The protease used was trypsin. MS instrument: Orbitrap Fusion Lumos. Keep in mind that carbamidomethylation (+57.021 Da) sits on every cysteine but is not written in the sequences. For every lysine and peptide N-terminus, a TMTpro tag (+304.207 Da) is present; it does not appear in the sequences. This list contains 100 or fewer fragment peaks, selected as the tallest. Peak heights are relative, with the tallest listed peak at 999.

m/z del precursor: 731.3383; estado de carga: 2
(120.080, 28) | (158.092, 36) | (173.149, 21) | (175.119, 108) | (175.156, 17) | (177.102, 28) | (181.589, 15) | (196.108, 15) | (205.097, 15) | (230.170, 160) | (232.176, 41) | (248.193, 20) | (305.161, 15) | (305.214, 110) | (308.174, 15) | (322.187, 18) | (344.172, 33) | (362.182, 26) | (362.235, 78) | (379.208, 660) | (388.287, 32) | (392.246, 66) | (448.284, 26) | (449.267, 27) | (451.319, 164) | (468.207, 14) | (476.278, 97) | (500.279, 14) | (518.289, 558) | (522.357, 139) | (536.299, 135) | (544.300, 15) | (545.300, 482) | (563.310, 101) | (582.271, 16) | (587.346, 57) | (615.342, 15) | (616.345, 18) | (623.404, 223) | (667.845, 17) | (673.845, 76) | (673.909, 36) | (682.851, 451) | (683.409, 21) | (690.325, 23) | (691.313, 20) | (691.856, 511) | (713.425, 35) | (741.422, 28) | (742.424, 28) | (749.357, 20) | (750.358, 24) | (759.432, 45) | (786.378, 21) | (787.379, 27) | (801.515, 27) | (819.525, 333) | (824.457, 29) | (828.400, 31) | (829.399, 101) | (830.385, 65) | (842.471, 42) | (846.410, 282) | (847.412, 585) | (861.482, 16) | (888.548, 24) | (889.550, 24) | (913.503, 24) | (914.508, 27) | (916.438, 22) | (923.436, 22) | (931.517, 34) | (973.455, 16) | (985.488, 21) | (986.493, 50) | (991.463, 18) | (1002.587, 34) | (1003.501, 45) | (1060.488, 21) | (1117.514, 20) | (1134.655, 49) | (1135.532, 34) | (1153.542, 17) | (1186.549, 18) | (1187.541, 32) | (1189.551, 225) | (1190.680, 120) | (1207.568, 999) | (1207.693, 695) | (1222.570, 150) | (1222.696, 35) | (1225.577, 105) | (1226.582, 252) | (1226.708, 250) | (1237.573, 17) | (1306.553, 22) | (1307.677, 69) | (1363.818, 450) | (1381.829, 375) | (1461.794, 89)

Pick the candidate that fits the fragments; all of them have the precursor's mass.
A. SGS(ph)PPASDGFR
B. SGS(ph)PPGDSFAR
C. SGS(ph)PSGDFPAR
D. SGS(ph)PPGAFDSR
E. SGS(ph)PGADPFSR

A
Matched ions (b and y): 7 for A, 5 for B, 5 for C, 5 for D and 5 for E.

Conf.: almost certain, 99%
Fragment annotation: 120.080 [immonium F] | 158.092 [y(1)-NH3] | 175.119 [y(1)] | 305.161 [y(2)-NH3] | 305.214 [intact tag] | 322.187 [y(2)] | 362.182 [y(3)-NH3] | 379.208 [y(3)] | 392.246 [b(1)] | 449.267 [b(2)] | 518.289 [b(3)-H3PO4] | 615.342 [b(4)-H3PO4] | 749.357 [y(7)] | 828.400 [y(8)-H2O] | 846.410 [y(8)] | 985.488 [b(8)-H3PO4]